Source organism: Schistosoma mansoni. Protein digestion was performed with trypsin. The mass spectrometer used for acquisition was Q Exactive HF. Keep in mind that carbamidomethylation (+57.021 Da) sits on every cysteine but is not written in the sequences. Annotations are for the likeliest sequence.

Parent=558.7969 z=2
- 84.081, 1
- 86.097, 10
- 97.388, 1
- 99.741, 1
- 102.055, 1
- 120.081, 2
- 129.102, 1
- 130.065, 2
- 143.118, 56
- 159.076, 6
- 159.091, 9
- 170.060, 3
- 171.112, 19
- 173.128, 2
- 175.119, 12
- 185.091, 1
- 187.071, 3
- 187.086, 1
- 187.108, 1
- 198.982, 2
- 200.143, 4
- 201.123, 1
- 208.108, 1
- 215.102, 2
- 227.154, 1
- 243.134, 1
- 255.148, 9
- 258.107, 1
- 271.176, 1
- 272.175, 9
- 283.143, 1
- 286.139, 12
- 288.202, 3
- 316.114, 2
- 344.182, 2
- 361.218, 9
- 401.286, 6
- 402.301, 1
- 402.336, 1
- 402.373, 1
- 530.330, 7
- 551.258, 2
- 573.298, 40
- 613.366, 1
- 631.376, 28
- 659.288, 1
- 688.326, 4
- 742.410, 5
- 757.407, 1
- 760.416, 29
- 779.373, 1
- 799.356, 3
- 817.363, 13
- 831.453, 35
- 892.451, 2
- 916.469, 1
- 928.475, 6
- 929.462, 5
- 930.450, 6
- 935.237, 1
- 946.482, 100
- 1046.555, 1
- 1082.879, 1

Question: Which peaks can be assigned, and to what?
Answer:
| m/z | ion |
|---|---|
| 86.097 | imm(L/I) |
| 102.055 | imm(E) |
| 143.118 | a2 |
| 159.076 | internal-DA-CO |
| 171.112 | b2 |
| 175.119 | y1 |
| 187.071 | internal-DA |
| 187.108 | internal-VD-CO |
| 215.102 | internal-VD |
| 243.134 | internal-EL |
| 271.176 | y2-NH3 |
| 286.139 | b3 |
| 288.202 | y2 |
| 316.114 | internal-DAE |
| 344.182 | internal-TEL |
| 401.286 | y3 |
| 530.330 | y4 |
| 613.366 | y5-H2O |
| 631.376 | y5 |
| 742.410 | y6-H2O |
| 760.416 | y6 |
| 831.453 | y7 |
| 928.475 | y8-H2O |
| 929.462 | y8-NH3 |
| 946.482 | y8 |

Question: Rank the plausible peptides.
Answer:
- AVDAETELLR	firm
Another precursor seems to contribute: WLEDPDSVR, charge 2, m/z 558.77; its peaks: y3 361.218, y5 573.298, y6 688.326, y7 817.363, y8 930.450